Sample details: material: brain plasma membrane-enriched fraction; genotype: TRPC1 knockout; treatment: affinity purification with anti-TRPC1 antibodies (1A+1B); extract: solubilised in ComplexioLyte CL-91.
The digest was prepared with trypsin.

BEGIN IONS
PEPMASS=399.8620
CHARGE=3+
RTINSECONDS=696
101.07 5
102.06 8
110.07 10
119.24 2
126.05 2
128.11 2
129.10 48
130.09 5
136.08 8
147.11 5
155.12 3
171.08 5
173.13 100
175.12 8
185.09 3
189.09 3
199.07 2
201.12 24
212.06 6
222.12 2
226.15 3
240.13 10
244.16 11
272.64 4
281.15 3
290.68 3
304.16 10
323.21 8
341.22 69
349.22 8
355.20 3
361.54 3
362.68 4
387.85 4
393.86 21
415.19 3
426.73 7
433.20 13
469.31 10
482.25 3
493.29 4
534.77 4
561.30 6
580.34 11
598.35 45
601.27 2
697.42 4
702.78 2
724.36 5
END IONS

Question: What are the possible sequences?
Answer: ESEKYKEER [near certain]

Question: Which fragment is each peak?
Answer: 102.06 = a1 | 136.08 = imm. Y | 175.12 = y1 | 189.09 = a2 | 199.07 = b2-H2O | 272.64 = y4-NH3^2 | 281.15 = y4^2 | 304.16 = y2 | 362.68 = y5^2 | 393.86 = parent-H2O^3 | 415.19 = y3-H2O | 426.73 = y6^2 | 433.20 = y3 | 482.25 = y7-H2O^2 | 534.77 = y8^2 | 561.30 = y4 | 724.36 = y5